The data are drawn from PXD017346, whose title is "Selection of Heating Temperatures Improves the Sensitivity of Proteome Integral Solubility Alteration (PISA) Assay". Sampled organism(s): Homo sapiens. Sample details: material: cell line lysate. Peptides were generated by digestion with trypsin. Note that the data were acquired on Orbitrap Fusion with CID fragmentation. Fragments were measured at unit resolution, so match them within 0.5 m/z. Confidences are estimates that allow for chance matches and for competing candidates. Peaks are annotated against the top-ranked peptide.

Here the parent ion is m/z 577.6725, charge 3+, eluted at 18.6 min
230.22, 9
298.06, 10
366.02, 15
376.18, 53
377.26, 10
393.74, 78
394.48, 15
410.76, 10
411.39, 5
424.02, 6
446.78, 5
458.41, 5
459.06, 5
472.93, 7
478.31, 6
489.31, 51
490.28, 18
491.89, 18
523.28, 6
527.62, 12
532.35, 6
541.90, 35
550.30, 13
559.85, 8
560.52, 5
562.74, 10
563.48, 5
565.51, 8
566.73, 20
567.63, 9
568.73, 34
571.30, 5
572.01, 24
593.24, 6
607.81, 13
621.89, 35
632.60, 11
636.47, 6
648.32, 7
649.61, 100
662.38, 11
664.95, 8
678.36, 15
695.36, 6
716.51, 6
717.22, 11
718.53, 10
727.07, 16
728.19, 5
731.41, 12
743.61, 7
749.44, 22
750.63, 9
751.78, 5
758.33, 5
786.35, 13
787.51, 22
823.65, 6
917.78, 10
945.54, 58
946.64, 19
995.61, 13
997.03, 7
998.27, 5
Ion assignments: y1 376.18 | y1 13C 377.26 | y4++ 393.74 | y2 489.31 | y2 13C 490.28 | y6++ 491.89 | b8++ 541.90 | prec-H2O+++ 572.01 | y8-H2O++ 607.81 | b9++ 621.89 | y3 649.61 | b4 662.38 | b10++ 678.36 | b5-H2O 731.41 | b5 749.44 | b5 13C 750.63 | y4 786.35 | b7 945.54 | b7 13C 946.64
Proposed sequence: (tmt)-IGVYSPVHC(cam)IK(tmt)
Estimated probability: 99%
PTMs: a TMT 6/10/11-plex tag on the N-terminus, carbamidomethylation on C9 and a TMT 6/10/11-plex tag on K11; Precursor mass error: +0.1 ppm; Share of listed intensity explained: 59%; Residues the ladder does not order: I1-Y4, P6-V7